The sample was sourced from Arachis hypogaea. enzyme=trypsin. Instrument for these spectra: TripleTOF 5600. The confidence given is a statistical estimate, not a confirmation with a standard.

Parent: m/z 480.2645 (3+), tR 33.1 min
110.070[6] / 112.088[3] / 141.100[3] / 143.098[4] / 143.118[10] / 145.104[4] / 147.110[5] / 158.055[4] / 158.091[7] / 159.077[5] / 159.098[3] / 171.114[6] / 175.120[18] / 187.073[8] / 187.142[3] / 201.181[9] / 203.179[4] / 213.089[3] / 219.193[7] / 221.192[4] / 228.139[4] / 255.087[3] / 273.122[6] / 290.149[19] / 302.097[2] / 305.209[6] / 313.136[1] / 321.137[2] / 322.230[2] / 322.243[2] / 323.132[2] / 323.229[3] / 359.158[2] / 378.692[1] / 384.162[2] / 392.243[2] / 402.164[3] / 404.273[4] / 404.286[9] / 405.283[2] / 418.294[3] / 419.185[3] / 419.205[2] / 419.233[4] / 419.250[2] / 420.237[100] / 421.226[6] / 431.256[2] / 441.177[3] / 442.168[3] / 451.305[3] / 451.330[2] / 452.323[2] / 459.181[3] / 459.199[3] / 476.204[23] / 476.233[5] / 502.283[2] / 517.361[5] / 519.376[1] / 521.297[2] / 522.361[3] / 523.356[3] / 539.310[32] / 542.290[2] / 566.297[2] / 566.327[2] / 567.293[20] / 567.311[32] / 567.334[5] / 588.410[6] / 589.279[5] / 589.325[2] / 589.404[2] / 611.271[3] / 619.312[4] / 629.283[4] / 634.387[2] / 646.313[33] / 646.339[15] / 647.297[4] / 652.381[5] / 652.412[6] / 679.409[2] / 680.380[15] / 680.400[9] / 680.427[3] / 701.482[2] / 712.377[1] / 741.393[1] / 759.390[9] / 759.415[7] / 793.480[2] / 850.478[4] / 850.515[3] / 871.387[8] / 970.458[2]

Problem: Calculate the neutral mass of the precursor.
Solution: 1437.772 Da [(m/z − 1.00728) × 3].

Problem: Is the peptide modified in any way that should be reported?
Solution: Yes, modified as follows: an iTRAQ 8-plex tag on the N-terminus.

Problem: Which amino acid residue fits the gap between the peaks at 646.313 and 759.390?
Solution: Gap 113.077: leucine or isoleucine (L/I), residue mass 113.084.

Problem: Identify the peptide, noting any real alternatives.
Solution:
* [+304.2054]-DFLLGIGEDR - secure, 99%

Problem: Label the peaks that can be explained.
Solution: 420.237 b1 | 646.313 y6 | 539.310 a2 | 567.311 b2 | 476.204 y4 | 290.149 y2 | 175.120 y1 | 143.118 internal LG-CO | 759.390 y7 | 680.400 b3 | 187.073 internal GE | 158.091 y1-NH3 | 273.122 y2-NH3 | 171.114 internal LG | 159.077 internal GE-CO | 629.283 y6-NH3 | 459.181 y4-NH3 | 112.088 immonium R-NH3 | 419.185 y3 | 402.164 y3-NH3 | 302.097 internal GED | 392.243 a1 | 793.480 b4 | 741.393 y7-H2O

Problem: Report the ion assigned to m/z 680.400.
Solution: Ion: b3. m/z: 680.400. Corresponds to the first 3 residues (DFL), charge 1+.

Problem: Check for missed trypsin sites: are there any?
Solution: There are none.

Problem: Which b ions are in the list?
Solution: b1, b2, b3 and b4.

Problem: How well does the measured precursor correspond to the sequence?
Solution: Expected m/z 480.2663; deviation -3.7 ppm.